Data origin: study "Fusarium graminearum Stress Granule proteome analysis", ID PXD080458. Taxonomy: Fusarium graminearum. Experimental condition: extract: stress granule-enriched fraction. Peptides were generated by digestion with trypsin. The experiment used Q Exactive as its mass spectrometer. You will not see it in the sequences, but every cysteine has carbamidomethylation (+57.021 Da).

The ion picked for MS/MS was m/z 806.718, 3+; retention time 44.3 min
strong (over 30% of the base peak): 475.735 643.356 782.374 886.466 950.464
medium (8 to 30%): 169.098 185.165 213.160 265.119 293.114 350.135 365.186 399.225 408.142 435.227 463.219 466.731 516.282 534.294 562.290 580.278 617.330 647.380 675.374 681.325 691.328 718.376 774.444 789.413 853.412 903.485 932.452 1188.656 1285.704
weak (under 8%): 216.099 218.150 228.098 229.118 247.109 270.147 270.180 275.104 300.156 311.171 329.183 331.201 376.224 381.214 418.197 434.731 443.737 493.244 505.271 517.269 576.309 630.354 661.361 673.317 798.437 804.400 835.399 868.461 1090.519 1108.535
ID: VLYEGLVEYEDGTPATTSQM[+15.9949]AK
Confidence in the match: 0.99
Could also be: -
Modifications: oxidation on M20
Elemental formula: C105H164N24O39S
Theoretical neutral mass: 2417.1308 Da
Bonds covered: 16 of 21
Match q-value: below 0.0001
Source protein: quinol--cytochrome-c reductase (FUG_LOCUS145488, A0A4E9DXK9)
Precursor neutral mass: 2417.132 Da
Identified fragments:
  169.10 int PA
  185.17 a2+
  213.16 b2+
  216.10 int SQ
  218.15 y2+
  229.12 int VE
  265.12 int YE-CO
  270.15 int TPA
  270.18 int GLV
  275.10 int YE-H2O
  293.11 int YE
  300.16 int EGL
  350.14 int YEG
  365.19 y3+
  376.22 b3+
  399.23 int EGLV
  408.14 int YED
  418.20 int TTSQ
  443.74 y9-CH4SO++
  463.22 int LYEG
  466.73 y9-H2O++
  475.74 y9++
  493.24 y4+
  505.27 b4+
  516.28 y5-CH4SO+
  534.29 a5+
  562.29 b5+
  580.28 y5+
  617.33 y6-CH4SO+
  647.38 a6+
  675.37 b6+
  681.33 y6+
  718.38 y7-CH4SO+
  774.44 b7+
  782.37 y7+
  789.41 y8-CH4SO+
  835.40 y8-H2O+
  853.41 y8+
  886.47 y9-CH4SO+
  903.49 b8+
  932.45 y9-H2O+
  950.46 y9+
  1090.52 y11-H2O+
  1108.54 y11+